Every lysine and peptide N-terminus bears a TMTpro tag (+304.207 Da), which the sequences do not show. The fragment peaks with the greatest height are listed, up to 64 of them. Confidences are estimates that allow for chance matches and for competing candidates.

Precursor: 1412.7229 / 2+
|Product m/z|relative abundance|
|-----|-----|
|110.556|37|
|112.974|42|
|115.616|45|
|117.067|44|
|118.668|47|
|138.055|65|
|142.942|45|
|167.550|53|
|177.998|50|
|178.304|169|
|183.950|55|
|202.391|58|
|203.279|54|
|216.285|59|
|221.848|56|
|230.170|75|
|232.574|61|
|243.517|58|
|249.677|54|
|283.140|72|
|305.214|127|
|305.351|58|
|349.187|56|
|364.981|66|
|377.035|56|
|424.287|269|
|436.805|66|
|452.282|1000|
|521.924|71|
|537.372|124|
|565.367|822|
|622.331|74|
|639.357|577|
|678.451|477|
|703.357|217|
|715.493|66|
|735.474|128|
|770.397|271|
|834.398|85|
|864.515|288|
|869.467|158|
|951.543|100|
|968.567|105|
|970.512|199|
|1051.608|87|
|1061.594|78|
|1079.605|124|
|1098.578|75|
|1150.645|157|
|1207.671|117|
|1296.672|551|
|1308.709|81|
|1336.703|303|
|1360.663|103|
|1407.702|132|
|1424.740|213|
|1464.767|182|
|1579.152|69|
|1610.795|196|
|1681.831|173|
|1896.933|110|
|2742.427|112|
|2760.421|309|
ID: FIIGESQAGEQPTQTVMPGQVM[Oxidation]R (secure, 98%)
Modifications: oxidation on M22
Calculated monoisotopic mass: 2823.4220 Da
Error: +3.3 ppm
Bonds covered: 13 of 22
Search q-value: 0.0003
Protein's organism: Mus musculus
Order not shown by the fragments: P12-V16, P18-R23
Peaks accounted for:
  283.140 internal PGQ
  305.214 whole tag
  424.287 a1
  452.282 b1
  537.372 a2
  565.367 b2
  639.357 y6-CH4SO
  678.451 b3
  703.357 y6
  735.474 b4
  770.397 y7-CH4SO
  834.398 y7
  864.515 b5
  869.467 y8-CH4SO
  951.543 b6
  970.512 y9-CH4SO
  1051.608 a7
  1061.594 b7-H2O
  1079.605 b7
  1098.578 y10-CH4SO
  1150.645 b8
  1207.671 b9
  1296.672 y12-CH4SO
  1308.709 a10
  1336.703 b10
  1360.663 y12
  1424.740 y13-CH4SO
  1464.767 b11
  1610.795 y15-CH4SO
  1681.831 y16-CH4SO
  1896.933 y18-CH4SO

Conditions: Source species: Mus musculus. Enzymatic digestion was performed using trypsin. The mass spectrometer was Orbitrap Fusion Lumos.